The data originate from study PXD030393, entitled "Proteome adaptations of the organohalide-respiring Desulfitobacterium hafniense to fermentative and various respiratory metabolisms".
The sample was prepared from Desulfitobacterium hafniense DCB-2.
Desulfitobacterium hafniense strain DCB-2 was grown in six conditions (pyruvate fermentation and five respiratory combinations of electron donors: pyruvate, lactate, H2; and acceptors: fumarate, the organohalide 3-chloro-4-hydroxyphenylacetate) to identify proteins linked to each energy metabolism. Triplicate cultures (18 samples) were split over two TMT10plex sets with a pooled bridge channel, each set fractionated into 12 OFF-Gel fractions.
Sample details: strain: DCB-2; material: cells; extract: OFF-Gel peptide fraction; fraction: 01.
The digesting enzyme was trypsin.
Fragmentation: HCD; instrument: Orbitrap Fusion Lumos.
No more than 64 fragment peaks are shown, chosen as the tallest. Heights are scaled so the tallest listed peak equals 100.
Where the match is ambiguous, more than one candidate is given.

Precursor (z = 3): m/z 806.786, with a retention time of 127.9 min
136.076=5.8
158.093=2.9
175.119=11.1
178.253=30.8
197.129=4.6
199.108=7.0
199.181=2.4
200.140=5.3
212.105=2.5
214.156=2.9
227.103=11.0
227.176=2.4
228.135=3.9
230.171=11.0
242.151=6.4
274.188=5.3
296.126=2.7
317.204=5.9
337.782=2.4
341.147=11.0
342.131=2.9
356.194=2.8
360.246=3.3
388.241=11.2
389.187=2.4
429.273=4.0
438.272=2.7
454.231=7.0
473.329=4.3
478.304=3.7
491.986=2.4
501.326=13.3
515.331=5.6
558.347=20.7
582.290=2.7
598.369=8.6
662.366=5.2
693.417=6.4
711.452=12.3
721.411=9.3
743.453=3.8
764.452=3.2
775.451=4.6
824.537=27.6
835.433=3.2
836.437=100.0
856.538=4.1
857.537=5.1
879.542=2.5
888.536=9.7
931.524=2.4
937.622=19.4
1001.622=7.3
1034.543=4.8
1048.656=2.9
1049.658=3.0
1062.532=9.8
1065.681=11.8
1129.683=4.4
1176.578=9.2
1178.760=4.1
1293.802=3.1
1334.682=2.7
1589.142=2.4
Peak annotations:
* 136.076 = Imm-Y
* 158.093 = y1-17
* 175.119 = y1
* 199.108 = int PE-28
* 199.181 = int II-28
* 200.140 = int NL-28
* 214.156 = int LQ-28
* 227.103 = int PE
* 227.176 = int II
* 228.135 = int NL
* 230.171 = whole tag
* 242.151 = int LQ
* 274.188 = y2
* 317.204 = b1
* 341.147 = int PEN
* 342.131 = int DPE
* 356.194 = int NLQ
* 360.246 = a2
* 388.241 = b2
* 389.187 = int LM[Oxidation]Q
* 454.231 = int PENL
* 473.329 = a3
* 501.326 = b3
* 515.331 = y4
* 558.347 = b4
* 582.290 = int PENLQ
* 598.369 = y5-64
* 662.366 = y5
* 693.417 = a5
* 711.452 = y6-64
* 721.411 = b5
* 775.451 = y6
* 824.537 = y7-64
* 836.437 = b6
* 888.536 = y7
* 937.622 = y8-64
* 1001.622 = y8
* 1034.543 = a8
* 1062.532 = b8
* 1065.681 = y9-64
* 1129.683 = y9
* 1176.578 = b9
* 1178.760 = y10-64
Proposed peptide: [TMT6plex]-SALGYDPENLQIILM[Oxidation]QLVR [secure, 99%]
Elemental formula: C105[13C]4H181N26[15N]O32S
Monoisotopic mass: 2417.3191 Da
Cleavages seen: 16 of 18
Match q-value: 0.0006
Protein match: Arginine--tRNA ligase (argS, B8FZ89)
Location: 358-376
Species: Desulfitobacterium hafniense
Neutral mass: 2417.336 Da
Termini: one end was not made by the enzyme